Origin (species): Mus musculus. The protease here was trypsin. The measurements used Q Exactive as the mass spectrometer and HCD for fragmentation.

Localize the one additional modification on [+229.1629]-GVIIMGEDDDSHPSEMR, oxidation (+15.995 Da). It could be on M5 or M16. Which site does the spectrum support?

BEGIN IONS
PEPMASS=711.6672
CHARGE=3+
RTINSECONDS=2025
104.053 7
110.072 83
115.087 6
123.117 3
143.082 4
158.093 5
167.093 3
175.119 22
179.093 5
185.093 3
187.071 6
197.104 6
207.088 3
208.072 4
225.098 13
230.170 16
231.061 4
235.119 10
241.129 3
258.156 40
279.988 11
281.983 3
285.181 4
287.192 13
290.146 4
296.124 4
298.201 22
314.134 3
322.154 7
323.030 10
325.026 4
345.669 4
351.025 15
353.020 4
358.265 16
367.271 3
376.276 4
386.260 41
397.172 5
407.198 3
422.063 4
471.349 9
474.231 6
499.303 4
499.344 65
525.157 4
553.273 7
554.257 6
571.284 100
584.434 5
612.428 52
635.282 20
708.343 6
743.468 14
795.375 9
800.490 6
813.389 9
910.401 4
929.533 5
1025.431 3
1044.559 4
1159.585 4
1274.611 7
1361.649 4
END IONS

Evidence: y(5) at 635.282, b(5) at 743.468 and b(10) at 1274.611. Fits M16. Does not fit M5. The site of modification is M16; the peptide is [+229.1629]-GVIIMGEDDDSHPSEM[+15.9949]R.

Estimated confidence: almost certain
What each peak is: y(5)-CH4SO (571.284) | H immonium (110.072) | b(3) (499.344) | b(4) (612.428) | b(2) (386.260) | y(2)-CH4SO (258.156) | y(1) (175.119) | y(5) (635.282) | whole tag (230.170) | a(2) (358.265) | b(5) (743.468) | b(1) (287.192) | SH internal (225.098) | HP internal (235.119) | a(3) (471.349) | y(7)-CH4SO (795.375) | b(10) (1274.611) | y(2) (322.154) | M immonium (104.053) | y(4)-CH4SO (474.231) | b(6) (800.490) | GE internal (187.071) | y(6)-CH4SO (708.343) | SH-CO internal (197.104) | a(4) (584.434) | b(7) (929.533) | y(1)-NH3 (158.093) | DD internal (231.061) | b(11) (1361.649) | y(8)-CH4SO (910.401) | PSE-H2O internal (296.124) | b(9) (1159.585) | b(8) (1044.559) | y(9)-CH4SO (1025.431) | PSE internal (314.134) | PS internal (185.093) | SH-H2O internal (207.088)